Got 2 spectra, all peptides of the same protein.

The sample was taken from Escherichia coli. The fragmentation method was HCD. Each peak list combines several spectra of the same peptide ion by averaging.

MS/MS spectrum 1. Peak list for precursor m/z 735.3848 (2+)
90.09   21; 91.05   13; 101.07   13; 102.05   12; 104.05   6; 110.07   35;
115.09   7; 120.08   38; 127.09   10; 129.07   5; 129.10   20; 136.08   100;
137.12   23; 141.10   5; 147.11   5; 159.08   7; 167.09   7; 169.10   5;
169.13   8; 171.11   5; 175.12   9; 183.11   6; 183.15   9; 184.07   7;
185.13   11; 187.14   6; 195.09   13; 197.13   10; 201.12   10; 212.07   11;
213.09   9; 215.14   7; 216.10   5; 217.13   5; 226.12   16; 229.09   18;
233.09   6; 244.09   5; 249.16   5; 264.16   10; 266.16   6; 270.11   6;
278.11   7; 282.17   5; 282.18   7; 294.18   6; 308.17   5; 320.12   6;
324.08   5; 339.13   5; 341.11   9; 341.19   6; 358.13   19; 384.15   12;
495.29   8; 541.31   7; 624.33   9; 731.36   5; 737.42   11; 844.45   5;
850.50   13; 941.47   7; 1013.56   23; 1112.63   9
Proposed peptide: NNEVYLIEVNPR[Label:13C(6)15N(4)]
ID confidence: 0.99
Ions assigned: 136.08: immonium Y, 1013.56: y8, 358.13: b3, 229.09: b2, 850.50: y7, 102.05: immonium E, 185.13: y1, 212.07: b2-NH3, 737.42: y6, 624.33: y5, 341.11: b3-NH3, 1112.63: y9, 495.29: y4, 282.18: y2

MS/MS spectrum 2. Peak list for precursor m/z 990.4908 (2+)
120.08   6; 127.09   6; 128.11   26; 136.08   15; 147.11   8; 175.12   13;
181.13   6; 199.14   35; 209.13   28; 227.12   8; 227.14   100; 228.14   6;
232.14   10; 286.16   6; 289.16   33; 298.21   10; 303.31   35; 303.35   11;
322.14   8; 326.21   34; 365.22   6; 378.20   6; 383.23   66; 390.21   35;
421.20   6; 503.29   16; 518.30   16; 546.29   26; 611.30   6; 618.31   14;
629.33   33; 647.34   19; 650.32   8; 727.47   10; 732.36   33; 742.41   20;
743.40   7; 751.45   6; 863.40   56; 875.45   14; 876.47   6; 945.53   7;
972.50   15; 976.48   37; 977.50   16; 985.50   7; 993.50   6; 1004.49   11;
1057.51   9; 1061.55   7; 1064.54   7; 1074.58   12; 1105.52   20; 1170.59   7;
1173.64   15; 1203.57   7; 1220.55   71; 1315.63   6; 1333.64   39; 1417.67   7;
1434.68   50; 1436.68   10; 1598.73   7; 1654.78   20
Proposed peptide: [Acetyl]-LAVGYTLDELMNDITGGR
ID confidence: 0.99
Ions assigned: 227.14: b2, 1220.55: y11, 383.23: b4, 863.40: y8, 1434.68: y13, 1333.64: y12, 976.48: y9, 390.21: y4, 199.14: a2, 326.21: b3, 629.33: b6-H2O, 732.36: y7, 289.16: y3, 209.13: b2-H2O, 128.11: a1, 546.29: b5, 1105.52: y10, 1654.78: y15, 742.41: b7-H2O, 647.34: b6, 503.29: y5, 977.50: y9 isotope, 518.30: a5, 136.08: immonium Y, 618.31: y6, 875.45: b8, 175.12: y1, 1004.49: b9, 298.21: a3, 232.14: y2, 322.14: internal GYT, 743.40: b7-H2O isotope, 1417.67: y13-NH3, 228.14: internal AVG, 421.20: internal VGYT, 378.20: internal YTL, 365.22: b4-H2O, 1315.63: y12-H2O

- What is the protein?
  Carbamoyl phosphate synthase large chain (carB, P00968).

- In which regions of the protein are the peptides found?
  LAVGYTLDELMNDITGGR (326-343), NNEVYLIEVNPR (834-845).

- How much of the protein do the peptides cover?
  3% coverage, from 30 of 1073 residues.